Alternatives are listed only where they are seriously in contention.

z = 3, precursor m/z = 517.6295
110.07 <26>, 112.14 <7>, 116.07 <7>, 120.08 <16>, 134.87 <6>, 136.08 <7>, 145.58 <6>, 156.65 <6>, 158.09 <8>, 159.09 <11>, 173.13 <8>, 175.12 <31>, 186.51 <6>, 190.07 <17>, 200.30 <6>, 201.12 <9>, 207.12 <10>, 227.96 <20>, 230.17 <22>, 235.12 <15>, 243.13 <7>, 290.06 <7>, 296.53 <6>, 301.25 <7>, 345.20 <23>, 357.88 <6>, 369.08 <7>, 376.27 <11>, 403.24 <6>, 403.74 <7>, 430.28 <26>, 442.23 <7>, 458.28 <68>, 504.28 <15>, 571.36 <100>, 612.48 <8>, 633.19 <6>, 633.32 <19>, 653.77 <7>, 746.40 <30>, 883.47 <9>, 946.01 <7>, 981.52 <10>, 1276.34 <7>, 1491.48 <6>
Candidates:
1) [TMT6plex]-DLLPHLESLER, very strong
Share of listed intensity explained: 67%; Backbone bonds with an ion: 8 of 10; Taxon: Drosophila melanogaster; Neutral mass: 1549.867 Da
Explained peaks:
110.07 <26> (H immonium), 112.14 <7> (?), 116.07 <7> (?), 120.08 <16> (?), 134.87 <6> (?), 136.08 <7> (?), 145.58 <6> (?), 156.65 <6> (?), 158.09 <8> (y1-NH3), 159.09 <11> (?), 173.13 <8> (int(SL-CO)), 175.12 <31> (y1), 186.51 <6> (?), 190.07 <17> (?), 200.30 <6> (?), 201.12 <9> (int(SL)), 207.12 <10> (int(PH-CO)), 227.96 <20> (?), 230.17 <22> (whole tag), 235.12 <15> (int(PH)), 243.13 <7> (int(LE)), 290.06 <7> (?), 296.53 <6> (?), 301.25 <7> (?), 345.20 <23> (b1), 357.88 <6> (?), 369.08 <7> (?), 376.27 <11> (?), 403.24 <6> (b5(2+)), 403.74 <7> (?), 430.28 <26> (a2), 442.23 <7> (y7(2+)), 458.28 <68> (b2), 504.28 <15> (y4), 571.36 <100> (b3), 612.48 <8> (?), 633.19 <6> (?), 633.32 <19> (y5), 653.77 <7> (?), 746.40 <30> (y6), 883.47 <9> (y7), 946.01 <7> (?), 981.52 <10> (?), 1276.34 <7> (?), 1491.48 <6> (?)

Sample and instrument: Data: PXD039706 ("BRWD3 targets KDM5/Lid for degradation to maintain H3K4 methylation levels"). Taxonomy: Drosophila melanogaster. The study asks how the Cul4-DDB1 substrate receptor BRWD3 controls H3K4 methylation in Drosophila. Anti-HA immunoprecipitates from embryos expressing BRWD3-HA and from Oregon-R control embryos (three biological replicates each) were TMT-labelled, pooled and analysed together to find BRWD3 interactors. Conditions of this sample: material: embryos; time: 18-24 h after egg laying; extract: anti-HA immunoprecipitation; mixed conditions: BRWD3-HA IP and Oregon-R control IP, 3 replicates each. Peptides were produced with trypsin as the protease. Measured on Orbitrap Fusion (HCD).